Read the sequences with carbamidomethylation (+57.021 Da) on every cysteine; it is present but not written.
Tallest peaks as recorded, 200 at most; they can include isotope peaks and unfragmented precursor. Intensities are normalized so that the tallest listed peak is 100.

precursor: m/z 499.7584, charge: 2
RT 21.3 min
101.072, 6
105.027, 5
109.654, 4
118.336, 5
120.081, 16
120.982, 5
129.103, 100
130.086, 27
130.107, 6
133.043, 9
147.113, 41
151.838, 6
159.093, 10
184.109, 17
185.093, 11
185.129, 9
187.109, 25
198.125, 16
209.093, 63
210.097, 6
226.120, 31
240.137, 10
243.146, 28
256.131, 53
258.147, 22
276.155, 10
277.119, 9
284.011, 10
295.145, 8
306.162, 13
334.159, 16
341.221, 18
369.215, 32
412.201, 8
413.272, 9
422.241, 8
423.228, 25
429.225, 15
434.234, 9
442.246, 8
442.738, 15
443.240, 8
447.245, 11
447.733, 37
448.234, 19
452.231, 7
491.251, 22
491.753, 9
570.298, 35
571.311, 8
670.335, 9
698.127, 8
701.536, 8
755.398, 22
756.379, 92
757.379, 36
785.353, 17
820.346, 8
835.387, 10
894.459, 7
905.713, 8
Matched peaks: 120.081 F immonium, 129.103 y1-H2O+, 130.086 y1-NH3+, 130.107 y1-H2O+ iso1, 147.113 y1+, 159.093 W immonium, 226.120 b2-NH3+, 243.146 b2+, 258.147 y2-H2O+, 276.155 y2+, 412.201 b3-NH3+, 423.228 y3+, 429.225 b3+, 434.234 y6-NH3++, 442.738 y6++, 443.240 y6++ iso1, 491.251 parent-NH3++, 491.753 parent-NH3++ iso1, 570.298 y4+, 756.379 y5+, 757.379 y5+ iso1, 835.387 b6-NH3+
Best candidate: NKWFFQ[Deamidated]K
Probability correct: 0.99
PTMs: deamidation on Q6 | Precursor error: +0.1 ppm | Intensity explained: 51% | Bonds covered: 6 of 6 | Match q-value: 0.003 | Organism: Homo sapiens | Measured neutral mass: 997.502 Da

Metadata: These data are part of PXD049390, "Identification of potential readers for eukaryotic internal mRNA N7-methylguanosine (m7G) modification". organism=Homo sapiens. Recorded for this sample: strain: HepG2; material: cell lysate; extract: biotinylated RNA probe streptavidin pull-down; fraction: gel band 08. Digestion was done with trypsin. MS/MS acquired on Orbitrap Fusion Lumos.